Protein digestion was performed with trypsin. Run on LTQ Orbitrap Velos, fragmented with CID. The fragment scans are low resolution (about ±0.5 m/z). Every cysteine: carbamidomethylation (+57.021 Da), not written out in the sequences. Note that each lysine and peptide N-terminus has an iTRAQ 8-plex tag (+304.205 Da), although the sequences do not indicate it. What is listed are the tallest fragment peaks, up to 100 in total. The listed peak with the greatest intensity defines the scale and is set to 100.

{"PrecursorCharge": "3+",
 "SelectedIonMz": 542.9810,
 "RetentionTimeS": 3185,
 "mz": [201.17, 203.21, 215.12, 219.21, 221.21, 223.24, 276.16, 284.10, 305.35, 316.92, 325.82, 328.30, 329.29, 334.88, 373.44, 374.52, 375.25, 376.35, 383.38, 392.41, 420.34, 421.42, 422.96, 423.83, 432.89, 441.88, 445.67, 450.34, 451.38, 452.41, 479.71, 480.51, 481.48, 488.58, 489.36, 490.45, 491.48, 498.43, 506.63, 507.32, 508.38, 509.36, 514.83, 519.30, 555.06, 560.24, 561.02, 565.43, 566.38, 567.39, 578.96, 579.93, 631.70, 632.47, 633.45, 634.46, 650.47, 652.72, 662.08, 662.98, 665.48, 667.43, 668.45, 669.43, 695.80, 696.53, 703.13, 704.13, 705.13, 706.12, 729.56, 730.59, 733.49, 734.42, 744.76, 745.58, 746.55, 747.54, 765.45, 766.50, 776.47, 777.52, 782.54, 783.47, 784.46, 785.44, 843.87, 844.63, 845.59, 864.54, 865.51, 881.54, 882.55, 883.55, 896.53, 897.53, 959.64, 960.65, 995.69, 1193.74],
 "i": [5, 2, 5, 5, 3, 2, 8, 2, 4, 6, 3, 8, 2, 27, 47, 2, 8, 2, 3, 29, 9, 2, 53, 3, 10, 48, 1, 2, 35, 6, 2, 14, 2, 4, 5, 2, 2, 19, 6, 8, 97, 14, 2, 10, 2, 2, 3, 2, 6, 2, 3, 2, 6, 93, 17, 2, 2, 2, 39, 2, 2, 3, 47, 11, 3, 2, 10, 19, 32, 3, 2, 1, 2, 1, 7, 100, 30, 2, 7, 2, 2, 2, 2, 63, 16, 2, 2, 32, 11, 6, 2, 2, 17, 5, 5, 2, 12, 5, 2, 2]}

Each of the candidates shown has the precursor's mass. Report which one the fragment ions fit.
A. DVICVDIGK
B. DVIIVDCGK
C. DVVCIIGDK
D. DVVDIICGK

Final answer: B, DVIIVDCGK. In terms of matched b and y ions, the counts are 8 for A, 17 for B, 6 for C and 9 for D.

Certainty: 0.99
Peak annotations: 451.38 [y1], 508.38 [y2], 668.45 [y3], 334.88 [y3++], 783.47 [y4], 882.55 [y5], 441.88 [y5++], 995.69 [y6], 498.43 [y6++], 420.34 [b1], 519.30 [b2], 632.47 [b3], 745.58 [b4], 373.44 [b4++], 844.63 [b5], 422.96 [b5++], 959.64 [b6], 480.51 [b6++], 765.45 [y4-H2O], 864.54 [y5-H2O], 432.89 [y5-H2O++], 392.41 [y4++ or a1], 421.42 [b1 iso1], 452.41 [y1 iso1], 509.36 [y2 iso1], 633.45 [b3 iso1], 669.43 [y3 iso1], 746.55 [b4 iso1], 766.50 [y4-H2O iso1], 784.46 [y4 iso1], 845.59 [b5 iso1], 883.55 [y5 iso1], 960.65 [b6 iso1]